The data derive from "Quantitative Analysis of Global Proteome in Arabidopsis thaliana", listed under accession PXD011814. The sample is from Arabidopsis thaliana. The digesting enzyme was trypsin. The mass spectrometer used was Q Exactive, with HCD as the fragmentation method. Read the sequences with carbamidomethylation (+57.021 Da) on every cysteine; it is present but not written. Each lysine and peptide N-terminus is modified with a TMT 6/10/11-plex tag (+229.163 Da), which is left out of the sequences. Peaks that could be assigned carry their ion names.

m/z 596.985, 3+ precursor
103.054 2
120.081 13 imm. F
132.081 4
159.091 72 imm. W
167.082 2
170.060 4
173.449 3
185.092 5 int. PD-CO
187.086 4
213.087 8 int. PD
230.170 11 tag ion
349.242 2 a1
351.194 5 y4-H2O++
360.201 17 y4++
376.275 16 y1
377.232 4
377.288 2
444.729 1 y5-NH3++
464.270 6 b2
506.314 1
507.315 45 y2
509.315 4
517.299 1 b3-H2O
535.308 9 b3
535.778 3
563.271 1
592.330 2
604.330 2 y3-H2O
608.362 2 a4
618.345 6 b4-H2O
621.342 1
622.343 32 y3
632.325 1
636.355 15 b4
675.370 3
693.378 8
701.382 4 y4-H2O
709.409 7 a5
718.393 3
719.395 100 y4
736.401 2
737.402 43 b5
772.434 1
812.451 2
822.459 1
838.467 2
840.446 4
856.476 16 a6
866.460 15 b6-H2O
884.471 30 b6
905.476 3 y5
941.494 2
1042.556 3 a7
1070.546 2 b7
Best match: FSATTFWPDMK
Confidence in the match: 0.99
Modifications: only the fixed ones
Bond coverage: 9 of 10
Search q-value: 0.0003
Observed mass: 1787.933 Da
Residues the ladder does not order: F1-S2